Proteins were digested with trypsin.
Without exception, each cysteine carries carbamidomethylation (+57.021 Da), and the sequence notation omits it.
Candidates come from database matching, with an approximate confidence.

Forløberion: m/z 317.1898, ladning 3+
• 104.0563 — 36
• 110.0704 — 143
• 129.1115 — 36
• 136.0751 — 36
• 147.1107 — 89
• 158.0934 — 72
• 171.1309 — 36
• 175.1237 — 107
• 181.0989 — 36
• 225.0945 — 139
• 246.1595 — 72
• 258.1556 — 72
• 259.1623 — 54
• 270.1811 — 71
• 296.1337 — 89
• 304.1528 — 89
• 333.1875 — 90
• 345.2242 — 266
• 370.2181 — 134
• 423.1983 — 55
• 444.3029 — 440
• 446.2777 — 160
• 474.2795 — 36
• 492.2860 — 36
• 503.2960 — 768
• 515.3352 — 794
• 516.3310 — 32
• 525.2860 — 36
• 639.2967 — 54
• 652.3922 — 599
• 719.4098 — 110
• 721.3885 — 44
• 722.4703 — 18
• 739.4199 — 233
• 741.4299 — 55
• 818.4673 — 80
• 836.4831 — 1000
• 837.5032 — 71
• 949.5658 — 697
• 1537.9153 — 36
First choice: IPSHAVVAR
Confidence in the match: very strong, 99%
Theoretical neutral mass: 948.5505 Da
Fragment ions: H immonium = 110.07, y1-NH3 = 158.09, y1 = 175.12, y2 = 246.16, a3 = 270.18, y3 = 345.22, y7(2+) = 370.22, y4 = 444.30, y5 = 515.34, y6 = 652.39, y7 = 739.42, y8-H2O = 818.47, y8 = 836.48, parent = 949.57